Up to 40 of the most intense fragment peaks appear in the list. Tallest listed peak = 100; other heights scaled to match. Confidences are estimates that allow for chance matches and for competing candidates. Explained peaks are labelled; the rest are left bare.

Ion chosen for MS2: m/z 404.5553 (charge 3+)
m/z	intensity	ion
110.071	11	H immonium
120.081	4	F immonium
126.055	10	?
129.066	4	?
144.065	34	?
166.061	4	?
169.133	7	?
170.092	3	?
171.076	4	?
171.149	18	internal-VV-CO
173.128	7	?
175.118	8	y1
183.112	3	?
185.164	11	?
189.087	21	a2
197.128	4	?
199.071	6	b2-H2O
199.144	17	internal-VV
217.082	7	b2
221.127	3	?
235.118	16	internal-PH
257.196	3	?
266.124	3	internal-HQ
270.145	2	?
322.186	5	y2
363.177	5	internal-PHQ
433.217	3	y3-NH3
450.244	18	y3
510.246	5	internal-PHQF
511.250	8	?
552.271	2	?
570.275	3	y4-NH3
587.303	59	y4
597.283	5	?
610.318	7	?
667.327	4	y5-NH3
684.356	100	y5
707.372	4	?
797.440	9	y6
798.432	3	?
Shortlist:
- DTVVLPHQFR, almost certain
Monoisotopic mass: 1210.6459 Da
Share of listed intensity explained: 71%
From protein: Large ribosomal subunit protein uL1 (rplA, A0AA87NLR8)
Protein positions: 57-66
Measured neutral mass: 1210.644 Da
Residues whose order the peaks leave open: D1-T2

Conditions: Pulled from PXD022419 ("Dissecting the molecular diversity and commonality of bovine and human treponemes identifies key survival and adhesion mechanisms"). Experimental condition: material: cell pellet. Proteins were proteolysed with trypsin. Measurements were performed with Q Exactive as the instrument.